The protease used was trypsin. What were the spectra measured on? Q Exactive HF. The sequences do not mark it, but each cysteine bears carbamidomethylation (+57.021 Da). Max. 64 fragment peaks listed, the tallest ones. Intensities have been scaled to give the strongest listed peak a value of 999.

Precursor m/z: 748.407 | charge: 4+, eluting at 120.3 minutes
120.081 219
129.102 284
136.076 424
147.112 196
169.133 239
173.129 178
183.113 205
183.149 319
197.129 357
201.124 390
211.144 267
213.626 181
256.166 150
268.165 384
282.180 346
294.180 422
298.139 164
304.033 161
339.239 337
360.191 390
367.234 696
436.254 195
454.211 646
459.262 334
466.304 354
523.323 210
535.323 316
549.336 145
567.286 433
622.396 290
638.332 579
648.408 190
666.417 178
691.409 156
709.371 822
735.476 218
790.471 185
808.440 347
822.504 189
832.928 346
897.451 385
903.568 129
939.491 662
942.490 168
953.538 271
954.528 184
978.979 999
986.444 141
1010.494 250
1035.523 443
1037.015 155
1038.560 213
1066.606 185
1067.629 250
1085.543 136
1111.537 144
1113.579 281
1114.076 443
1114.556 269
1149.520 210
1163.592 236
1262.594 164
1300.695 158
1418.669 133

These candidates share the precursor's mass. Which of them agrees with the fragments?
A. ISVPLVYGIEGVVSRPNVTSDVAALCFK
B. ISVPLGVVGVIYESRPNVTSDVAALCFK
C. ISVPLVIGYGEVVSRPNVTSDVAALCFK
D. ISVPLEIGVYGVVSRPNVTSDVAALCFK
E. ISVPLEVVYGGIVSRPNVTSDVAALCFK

The answer is ISVPLGVVGVIYESRPNVTSDVAALCFK, option B.

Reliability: high, 99%
Annotated peaks:
  120.081 F immonium
  129.102 y1-H2O
  136.076 Y immonium
  147.112 y1
  169.133 VP-CO internal
  173.129 a2
  183.113 b2-H2O
  183.149 PL-CO internal
  197.129 VP internal
  201.124 b2
  211.144 PL internal
  256.166 GVV internal
  268.165 PLG internal
  282.180 b3-H2O
  294.180 y2
  367.234 VPLG internal
  454.211 y3
  466.304 PLGVV internal
  523.323 PLGVVG internal
  549.336 b6-H2O
  567.286 y4
  638.332 y5
  648.408 b7-H2O
  666.417 b7
  709.371 y6
  808.440 y7
  822.504 b9
  832.928 y15++
  897.451 y16++
  903.568 b10-H2O
  978.979 y17++
  1010.494 y9
  1035.523 y18++
  1111.537 y10
  1113.579 y20++
  1114.076 y20++ 13C